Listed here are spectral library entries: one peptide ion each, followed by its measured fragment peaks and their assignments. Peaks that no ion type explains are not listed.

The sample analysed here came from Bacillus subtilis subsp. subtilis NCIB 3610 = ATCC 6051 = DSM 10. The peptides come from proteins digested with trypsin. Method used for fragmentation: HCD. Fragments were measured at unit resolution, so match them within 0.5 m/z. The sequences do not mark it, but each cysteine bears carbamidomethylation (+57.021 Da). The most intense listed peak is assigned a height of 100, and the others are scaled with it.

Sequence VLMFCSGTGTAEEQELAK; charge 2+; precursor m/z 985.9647
[213.19] 100 <b2>;
[218.14] 18 <y2>;
[331.21] 15 <y3>;
[344.14] 38 <b3>;
[442.24] 8 <y4-H2O>;
[460.14] 19 <y4>;
[463.20] 11 <a4>;
[491.14] 8 <b4>;
[570.20] 5 <y5-H2O>;
[571.30] 11 <y5-NH3>;
[588.27] 20 <y5>;
[717.36] 18 <y6>;
[846.31] 17 <y7>;
[917.42] 21 <y8>;
[918.45] 6 <y8 M+1>;
[1018.43] 12 <y9>;
[1075.51] 37 <y10>;
[1076.51] 10 <y10 M+1>;
[1176.62] 19 <y11>
Certainty: high, 99%

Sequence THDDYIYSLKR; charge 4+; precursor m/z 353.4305
[221.08] 5 <b2-H2O>;
[235.13] 9 <b4++>;
[239.16] 39 <b2>;
[252.21] 23 <y4++>;
[286.19] 8 <y2-NH3>;
[303.02] 25 <y2>;
[333.85] 69 <y5++>;
[390.40] 16 <y6++>;
[416.22] 30 <y3>;
[451.07] 7 <b4-H2O>;
[469.12] 49 <b4>;
[470.18] 11 <b4 M+1>;
[485.18] 5 <y4-H2O>;
[486.20] 7 <y4-NH3>;
[503.29] 100 <y4>;
[504.27] 19 <y4 M+1>;
[632.16] 14 <b5>;
[666.29] 32 <y5>;
[667.32] 10 <y5 M+1>
Certainty: high, 99%

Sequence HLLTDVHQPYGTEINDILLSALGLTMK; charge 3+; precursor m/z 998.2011
[223.15] 58 <a2>;
[233.17] 74 <b4++>;
[251.15] 100 <b2>;
[379.18] 28 <y3>;
[472.60] 37 <b8++>;
[549.21] 32 <y5>;
[580.20] 24 <b5>;
[679.21] 27 <b6>;
[737.46] 30 <b13-H2O++>;
[746.59] 47 <b13++>;
[816.37] 27 <b7>;
[820.40] 47 <y8>;
[917.37] 28 <b16++>;
[933.38] 38 <y9>;
[944.39] 49 <b8>;
[945.33] 31 <b8 M+1>;
[976.84] 31 <y18++>;
[1046.53] 39 <y10>;
[1047.47] 27 <y10 M+1>
Certainty: high, 99%